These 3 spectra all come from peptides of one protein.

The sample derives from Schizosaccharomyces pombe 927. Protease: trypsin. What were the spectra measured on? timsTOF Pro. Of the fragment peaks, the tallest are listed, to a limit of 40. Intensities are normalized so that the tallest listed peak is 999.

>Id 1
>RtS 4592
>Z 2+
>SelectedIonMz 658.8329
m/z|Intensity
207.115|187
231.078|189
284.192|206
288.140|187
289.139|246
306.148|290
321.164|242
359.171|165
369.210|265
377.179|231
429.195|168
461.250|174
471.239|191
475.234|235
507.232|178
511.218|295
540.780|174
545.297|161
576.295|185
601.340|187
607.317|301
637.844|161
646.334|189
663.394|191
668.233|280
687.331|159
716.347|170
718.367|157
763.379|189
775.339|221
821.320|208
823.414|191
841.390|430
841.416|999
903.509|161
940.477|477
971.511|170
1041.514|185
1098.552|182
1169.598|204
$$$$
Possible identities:
1. FASAVSFETVMK	secure, 99%
Marked peaks: 607.317: y5, 841.416: y7, 940.477: y8, 1098.552: y10, 1169.598: y11, 306.148: b3, 377.179: b4, 461.250: y4-NH3, 823.414: y7-H2O, 540.780: y10-H2O 2+, 576.295: y11-H2O 2+, 359.171: b4-H2O

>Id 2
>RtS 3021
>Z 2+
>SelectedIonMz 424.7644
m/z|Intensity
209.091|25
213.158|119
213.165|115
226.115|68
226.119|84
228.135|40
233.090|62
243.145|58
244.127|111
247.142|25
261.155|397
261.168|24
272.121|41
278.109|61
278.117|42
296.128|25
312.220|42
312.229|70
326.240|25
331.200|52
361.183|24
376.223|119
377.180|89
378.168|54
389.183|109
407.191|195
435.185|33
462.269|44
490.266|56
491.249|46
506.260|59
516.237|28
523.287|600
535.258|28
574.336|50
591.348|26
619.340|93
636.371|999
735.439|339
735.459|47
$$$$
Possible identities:
1. IVLVYNK	secure, 98%
Marked peaks: 261.155: y2, 523.287: y4, 636.371: y5, 735.439: y6, 213.158: b2, 326.240: b3, 243.145: y2-H2O, 244.127: y2-NH3, 407.191: y3-NH3, 506.260: y4-NH3, 619.340: y5-NH3, 312.229: internal VLV, 376.223: internal LVY, 377.180: internal VYN, 490.266: internal LVYN

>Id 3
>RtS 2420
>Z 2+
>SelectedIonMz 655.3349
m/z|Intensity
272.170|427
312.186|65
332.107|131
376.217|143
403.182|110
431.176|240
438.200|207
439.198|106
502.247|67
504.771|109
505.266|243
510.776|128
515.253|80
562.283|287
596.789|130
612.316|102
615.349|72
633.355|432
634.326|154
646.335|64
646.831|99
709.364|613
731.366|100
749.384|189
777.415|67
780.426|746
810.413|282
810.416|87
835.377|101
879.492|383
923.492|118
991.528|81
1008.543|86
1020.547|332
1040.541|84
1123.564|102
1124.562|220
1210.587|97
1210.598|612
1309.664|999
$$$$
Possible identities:
1. VSDEVFKEAGTK	secure, 99%
Marked peaks: 376.217: y4, 505.266: y5, 633.355: y6, 780.426: y7, 879.492: y8, 1008.543: y9, 504.771: y9 2+, 1123.564: y10, 562.283: y10 2+, 1210.598: y11, 431.176: b4, 615.349: y6-H2O, 596.789: y11-H2O 2+, 403.182: a4, 646.335: precursor-H2O 2+, 1309.664: precursor, 332.107: internal SDE, 646.831: precursor-H2O 2+ isotope

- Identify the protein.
  ATP synthase subunit gamma, mitochondrial (atp3, O74754).

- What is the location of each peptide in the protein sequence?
  VSDEVFKEAGTK (78-89), IVLVYNK (187-193), FASAVSFETVMK (194-205).

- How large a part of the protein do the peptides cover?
  31 of the 301 residues, or 10%.